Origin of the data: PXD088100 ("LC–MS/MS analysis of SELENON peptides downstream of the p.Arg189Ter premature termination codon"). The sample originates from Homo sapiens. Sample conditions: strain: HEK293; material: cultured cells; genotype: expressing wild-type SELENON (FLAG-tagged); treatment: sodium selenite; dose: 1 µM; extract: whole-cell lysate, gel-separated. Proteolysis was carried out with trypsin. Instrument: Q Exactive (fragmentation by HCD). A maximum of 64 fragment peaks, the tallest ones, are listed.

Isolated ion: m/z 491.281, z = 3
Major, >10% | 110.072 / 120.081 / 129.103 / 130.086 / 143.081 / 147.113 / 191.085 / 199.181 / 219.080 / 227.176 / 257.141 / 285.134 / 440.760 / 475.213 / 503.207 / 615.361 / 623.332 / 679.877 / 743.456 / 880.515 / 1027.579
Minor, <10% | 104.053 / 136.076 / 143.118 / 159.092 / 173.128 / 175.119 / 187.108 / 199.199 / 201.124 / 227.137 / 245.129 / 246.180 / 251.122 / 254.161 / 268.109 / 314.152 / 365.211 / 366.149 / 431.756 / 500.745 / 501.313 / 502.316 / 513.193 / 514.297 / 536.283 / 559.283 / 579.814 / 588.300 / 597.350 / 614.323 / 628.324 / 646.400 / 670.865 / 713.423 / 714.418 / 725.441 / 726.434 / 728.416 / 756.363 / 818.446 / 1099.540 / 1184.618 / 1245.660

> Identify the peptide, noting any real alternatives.
LLSMFHPRPFVK
Match confidence: firm, 99%
Runners-up: none found

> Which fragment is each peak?
147.113 y1
246.180 y2
646.400 y5
743.456 y6
880.515 y7
440.760 y7 2+
1027.579 y8
514.297 y8 2+
579.814 y9 2+
1245.660 y10
623.332 y10 2+
679.877 y11 2+
227.176 b2
129.103 y1-H2O
130.086 y1-NH3
726.434 y6-NH3
614.323 y10-H2O 2+
670.865 y11-H2O 2+
199.181 a2
173.128 int LS-CO
191.085 int SM-CO
201.124 int LS
219.080 int SM
245.129 int PF
254.161 int PR
257.141 int FH-CO
285.134 int FH
366.149 int SMF
503.207 int SMFH
597.350 int PRPFV
104.053 imm. M
110.072 imm. H
120.081 imm. F

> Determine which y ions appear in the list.
y1, y2, y5, y6, y7, y8, y9, y10 and y11.